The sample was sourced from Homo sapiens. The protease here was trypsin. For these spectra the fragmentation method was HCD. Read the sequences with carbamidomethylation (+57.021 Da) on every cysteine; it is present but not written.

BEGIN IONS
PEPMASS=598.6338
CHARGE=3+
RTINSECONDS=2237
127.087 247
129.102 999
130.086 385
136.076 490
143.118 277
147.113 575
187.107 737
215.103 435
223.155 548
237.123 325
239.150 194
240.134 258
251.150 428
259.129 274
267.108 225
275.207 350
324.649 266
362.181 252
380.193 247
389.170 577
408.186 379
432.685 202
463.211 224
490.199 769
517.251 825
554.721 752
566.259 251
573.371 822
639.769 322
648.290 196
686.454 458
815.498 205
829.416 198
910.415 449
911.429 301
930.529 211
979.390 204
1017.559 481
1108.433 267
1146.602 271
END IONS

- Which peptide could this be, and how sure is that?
  HIEHMESDELGLQKK
Certainty: secure, 99%

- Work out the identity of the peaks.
  147.113,y1
275.207,y2
573.371,y5
686.454,y6
815.498,y7
930.529,y8
1017.559,y9
1146.602,y10
251.150,b2
380.193,b3
517.251,b4
259.129,b4^2
648.290,b5
324.649,b5^2
389.170,b6^2
432.685,b7^2
979.390,b8
490.199,b8^2
1108.433,b9
554.721,b9^2
639.769,b11^2
129.102,y1-18
130.086,y1-17
362.181,b3-18
223.155,a2
267.108,int(EH)

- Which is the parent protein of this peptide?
  E3 ubiquitin-protein ligase BRE1B (RNF40, O75150), residues 426 to 440.

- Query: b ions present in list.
  b2, b3, b4, b5, b6, b7, b8, b9 and b11.